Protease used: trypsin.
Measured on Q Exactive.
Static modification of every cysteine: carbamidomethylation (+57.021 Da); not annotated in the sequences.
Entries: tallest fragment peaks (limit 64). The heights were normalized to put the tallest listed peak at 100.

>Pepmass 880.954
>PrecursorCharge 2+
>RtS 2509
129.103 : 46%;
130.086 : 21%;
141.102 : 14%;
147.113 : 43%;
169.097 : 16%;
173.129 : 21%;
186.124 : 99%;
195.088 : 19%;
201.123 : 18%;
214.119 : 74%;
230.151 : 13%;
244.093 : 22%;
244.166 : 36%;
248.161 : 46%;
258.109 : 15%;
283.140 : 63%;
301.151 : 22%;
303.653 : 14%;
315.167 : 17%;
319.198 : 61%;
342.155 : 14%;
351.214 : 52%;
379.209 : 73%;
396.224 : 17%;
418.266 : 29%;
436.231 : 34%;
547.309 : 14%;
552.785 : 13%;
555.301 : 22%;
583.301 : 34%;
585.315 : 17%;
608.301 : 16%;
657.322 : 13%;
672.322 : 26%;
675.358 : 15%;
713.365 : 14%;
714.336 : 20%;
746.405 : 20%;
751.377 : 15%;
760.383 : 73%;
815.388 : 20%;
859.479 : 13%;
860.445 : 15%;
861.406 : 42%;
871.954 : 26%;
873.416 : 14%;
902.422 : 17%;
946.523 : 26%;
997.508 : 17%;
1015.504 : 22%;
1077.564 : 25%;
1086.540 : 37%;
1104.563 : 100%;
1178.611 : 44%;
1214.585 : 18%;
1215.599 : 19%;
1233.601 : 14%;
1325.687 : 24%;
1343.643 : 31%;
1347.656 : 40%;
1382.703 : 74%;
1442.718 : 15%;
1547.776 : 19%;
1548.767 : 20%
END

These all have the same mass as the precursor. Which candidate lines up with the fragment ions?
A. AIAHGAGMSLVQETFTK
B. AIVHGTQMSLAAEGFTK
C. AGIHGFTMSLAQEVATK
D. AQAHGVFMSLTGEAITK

Final answer: C, AGIHGFTMSLAQEVATK. How many b and y ions does each candidate match? 2 for A, 3 for B, 22 for C and 2 for D.

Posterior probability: 99%
Peak labels:
1382.70 → y13
760.38 → y14++
379.21 → b4
319.20 → y3
351.21 → a4
248.16 → y2
129.10 → y1-H2O
1178.61 → y11
147.11 → y1
1086.54 → b11
436.23 → b5
583.30 → b6
1343.64 → b13
418.27 → y4
672.32 → b13++
946.52 → y9
871.95 → precursor-H2O++
1077.56 → y10
1325.69 → y12
555.30 → a6
1015.50 → b10
130.09 → y1-NH3
173.13 → int SL-CO
746.41 → y7
815.39 → b8
195.09 → int HG
201.12 → int SL
902.42 → b9
1442.72 → b14
258.11 → int QE
751.38 → y14-H2O++
342.16 → int HGF
547.31 → y5
230.15 → y2-H2O